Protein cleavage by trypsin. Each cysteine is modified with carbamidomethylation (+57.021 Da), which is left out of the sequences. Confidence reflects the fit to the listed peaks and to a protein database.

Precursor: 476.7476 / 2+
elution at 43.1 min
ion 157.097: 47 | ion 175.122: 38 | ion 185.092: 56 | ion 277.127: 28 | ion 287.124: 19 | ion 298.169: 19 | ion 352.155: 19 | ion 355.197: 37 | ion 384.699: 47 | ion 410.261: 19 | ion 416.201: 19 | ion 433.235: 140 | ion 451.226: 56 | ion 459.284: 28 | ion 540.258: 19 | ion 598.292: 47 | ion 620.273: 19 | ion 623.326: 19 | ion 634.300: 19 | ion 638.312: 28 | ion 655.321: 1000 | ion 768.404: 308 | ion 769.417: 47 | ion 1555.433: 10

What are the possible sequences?
* SPIGFFER, probability 99%

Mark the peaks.
157.10 is a2; 175.12 is y1; 185.09 is b2; 287.12 is y2-NH3; 298.17 is b3; 355.20 is b4; 384.70 is y6++; 433.24 is y7++; 451.23 is y3; 598.29 is y4; 638.31 is y5-NH3; 655.32 is y5; 768.40 is y6; 769.42 is y6 isotope

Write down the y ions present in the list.
y1, y3, y4, y5, y6 and y7.

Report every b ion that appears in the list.
b2, b3 and b4.